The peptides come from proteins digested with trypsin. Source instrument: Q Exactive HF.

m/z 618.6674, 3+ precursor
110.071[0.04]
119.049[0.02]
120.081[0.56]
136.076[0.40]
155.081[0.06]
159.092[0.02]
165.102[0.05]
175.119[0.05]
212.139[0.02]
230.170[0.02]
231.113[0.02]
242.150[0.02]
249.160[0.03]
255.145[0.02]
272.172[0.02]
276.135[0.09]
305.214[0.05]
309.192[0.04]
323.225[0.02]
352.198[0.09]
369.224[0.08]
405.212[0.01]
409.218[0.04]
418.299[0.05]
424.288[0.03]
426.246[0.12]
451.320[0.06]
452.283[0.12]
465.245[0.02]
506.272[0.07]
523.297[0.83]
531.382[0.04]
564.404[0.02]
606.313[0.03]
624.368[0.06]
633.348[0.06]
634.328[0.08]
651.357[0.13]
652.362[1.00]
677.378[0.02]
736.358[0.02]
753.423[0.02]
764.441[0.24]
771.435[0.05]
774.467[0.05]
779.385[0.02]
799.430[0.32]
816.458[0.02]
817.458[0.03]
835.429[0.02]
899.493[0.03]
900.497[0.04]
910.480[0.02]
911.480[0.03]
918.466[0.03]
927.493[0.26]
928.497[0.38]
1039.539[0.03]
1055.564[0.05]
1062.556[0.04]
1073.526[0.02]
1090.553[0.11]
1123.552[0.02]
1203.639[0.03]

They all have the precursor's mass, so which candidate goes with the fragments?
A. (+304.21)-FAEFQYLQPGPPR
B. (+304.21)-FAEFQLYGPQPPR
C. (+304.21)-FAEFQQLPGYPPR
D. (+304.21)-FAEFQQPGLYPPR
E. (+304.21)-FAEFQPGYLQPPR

A.

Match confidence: 99%
Labelled peaks:
175.119 → y1
272.172 → y2
369.224 → y3
426.246 → y4
523.297 → y5
651.357 → y6
764.441 → y7
1055.564 → y9
452.283 → b1
652.362 → b3
799.430 → b4
927.493 → b5
1090.553 → b6
1203.639 → b7
255.145 → y2-NH3
352.198 → y3-NH3
409.218 → y4-NH3
506.272 → y5-NH3
634.328 → y6-NH3
1073.526 → b6-NH3
424.288 → a1
624.368 → a3
771.435 → a4
899.493 → a5
1062.556 → a6
155.081 → internal PG
242.150 → internal LQ
276.135 → internal FQ
405.212 → internal QYL
120.081 → imm F
136.076 → imm Y
305.214 → tag ion